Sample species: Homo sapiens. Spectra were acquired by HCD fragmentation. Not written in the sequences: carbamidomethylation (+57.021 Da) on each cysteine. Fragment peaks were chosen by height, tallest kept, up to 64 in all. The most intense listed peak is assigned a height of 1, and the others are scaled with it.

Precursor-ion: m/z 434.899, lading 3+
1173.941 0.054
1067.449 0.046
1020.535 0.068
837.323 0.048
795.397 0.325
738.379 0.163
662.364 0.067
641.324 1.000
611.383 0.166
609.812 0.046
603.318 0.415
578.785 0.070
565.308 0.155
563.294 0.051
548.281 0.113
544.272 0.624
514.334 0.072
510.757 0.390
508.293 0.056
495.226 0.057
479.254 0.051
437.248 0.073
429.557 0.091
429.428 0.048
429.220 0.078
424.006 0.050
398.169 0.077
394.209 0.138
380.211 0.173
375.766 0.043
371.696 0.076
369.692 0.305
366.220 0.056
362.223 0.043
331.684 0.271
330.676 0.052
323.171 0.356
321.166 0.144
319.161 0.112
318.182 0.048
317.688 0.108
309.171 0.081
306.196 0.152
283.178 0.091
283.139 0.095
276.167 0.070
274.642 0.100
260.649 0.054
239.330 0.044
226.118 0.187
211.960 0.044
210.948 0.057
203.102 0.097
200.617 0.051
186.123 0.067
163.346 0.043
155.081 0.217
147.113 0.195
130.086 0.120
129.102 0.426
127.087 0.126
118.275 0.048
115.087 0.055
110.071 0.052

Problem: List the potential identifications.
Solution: PGKPQGPPPQGDK
Estimated probability: 99%
Runners-up: none

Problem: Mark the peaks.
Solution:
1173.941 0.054 [unknown]
1067.449 0.046 [unknown]
1020.535 0.068 [unknown]
837.323 0.048 [unknown]
795.397 0.325 [y8]
738.379 0.163 [y7]
662.364 0.067 [b7]
641.324 1.000 [y6]
611.383 0.166 [unknown]
609.812 0.046 [unknown]
603.318 0.415 [y12^2]
578.785 0.070 [b12^2]
565.308 0.155 [b6]
563.294 0.051 [unknown]
548.281 0.113 [b6-17]
544.272 0.624 [y5]
514.334 0.072 [unknown]
510.757 0.390 [y10^2]
508.293 0.056 [b5]
495.226 0.057 [unknown]
479.254 0.051 [unknown]
437.248 0.073 [unknown]
429.557 0.091 [precursor-17^3 isotope]
429.428 0.048 [unknown]
429.220 0.078 [precursor-17^3]
424.006 0.050 [unknown]
398.169 0.077 [int(PQGD)]
394.209 0.138 [unknown]
380.211 0.173 [b8^2]
375.766 0.043 [unknown]
371.696 0.076 [b8-17^2]
369.692 0.305 [y7^2]
366.220 0.056 [unknown]
362.223 0.043 [unknown]
331.684 0.271 [b7^2]
330.676 0.052 [unknown]
323.171 0.356 [b7-17^2]
321.166 0.144 [y6^2]
319.161 0.112 [y3]
318.182 0.048 [unknown]
317.688 0.108 [unknown]
309.171 0.081 [unknown]
306.196 0.152 [unknown]
283.178 0.091 [b3]
283.139 0.095 [int(PQG)]
276.167 0.070 [unknown]
274.642 0.100 [b6-17^2]
260.649 0.054 [unknown]
239.330 0.044 [unknown]
226.118 0.187 [int(PQ)]
211.960 0.044 [unknown]
210.948 0.057 [unknown]
203.102 0.097 [unknown]
200.617 0.051 [unknown]
186.123 0.067 [int(GK)]
163.346 0.043 [unknown]
155.081 0.217 [b2]
147.113 0.195 [y1]
130.086 0.120 [y1-17]
129.102 0.426 [y1-18]
127.087 0.126 [a2]
118.275 0.048 [unknown]
115.087 0.055 [unknown]
110.071 0.052 [unknown]